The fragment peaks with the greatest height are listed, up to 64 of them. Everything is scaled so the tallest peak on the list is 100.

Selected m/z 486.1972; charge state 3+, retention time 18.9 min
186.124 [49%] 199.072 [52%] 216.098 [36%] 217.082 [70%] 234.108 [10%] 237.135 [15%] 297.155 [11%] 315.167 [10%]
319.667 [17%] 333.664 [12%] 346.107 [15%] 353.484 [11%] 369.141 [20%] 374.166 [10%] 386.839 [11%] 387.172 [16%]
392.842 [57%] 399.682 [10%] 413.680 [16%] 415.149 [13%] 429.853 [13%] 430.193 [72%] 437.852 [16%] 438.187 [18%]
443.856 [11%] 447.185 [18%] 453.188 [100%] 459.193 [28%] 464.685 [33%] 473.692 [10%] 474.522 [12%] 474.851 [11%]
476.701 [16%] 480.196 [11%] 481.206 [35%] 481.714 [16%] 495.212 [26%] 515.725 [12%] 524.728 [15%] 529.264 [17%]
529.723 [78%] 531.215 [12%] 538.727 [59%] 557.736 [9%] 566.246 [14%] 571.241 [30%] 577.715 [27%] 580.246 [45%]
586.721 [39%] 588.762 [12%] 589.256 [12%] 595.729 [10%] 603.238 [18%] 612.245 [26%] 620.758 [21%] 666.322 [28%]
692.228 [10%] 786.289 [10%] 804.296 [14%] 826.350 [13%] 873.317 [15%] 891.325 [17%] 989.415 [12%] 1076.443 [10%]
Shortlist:
1. GKEDVHC(cam)YSM(ox)QS (0.99)
PTMs: carbamidomethylation on C7 and oxidation on M10; Monoisotopic mass: 1455.5759 Da; Matched intensity: 42%; Bond coverage: 9 of 11; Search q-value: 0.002; Organism: Homo sapiens; Order not fixed by the main ion series: G1-K2, Q11-S12
Marked peaks: 529.72 [b9-H2O(2+)]; 430.19 [b4]; 217.08 [y2-NH3]; 538.73 [b9(2+)]; 186.12 [b2]; 216.10 [y2-H2O]; 481.21 [int. EDVH]; 666.32 [b6]; 495.21 [b8(2+)]; 612.25 [b10(2+)]; 603.24 [b10-H2O(2+)]; 529.26 [b5]; 413.68 [b7(2+)]; 826.35 [b7]; 333.66 [b6(2+)]; 989.42 [b8]; 297.16 [b3-H2O]; 480.20 [parent-H2O(3+)]; 234.11 [y2]; 315.17 [b3]; 1076.44 [b9]

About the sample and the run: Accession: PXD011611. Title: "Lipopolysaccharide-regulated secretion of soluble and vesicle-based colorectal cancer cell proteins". The sample derives from Homo sapiens. Peptides were generated by digestion with trypsin. Instrument: Q Exactive (fragmentation by HCD).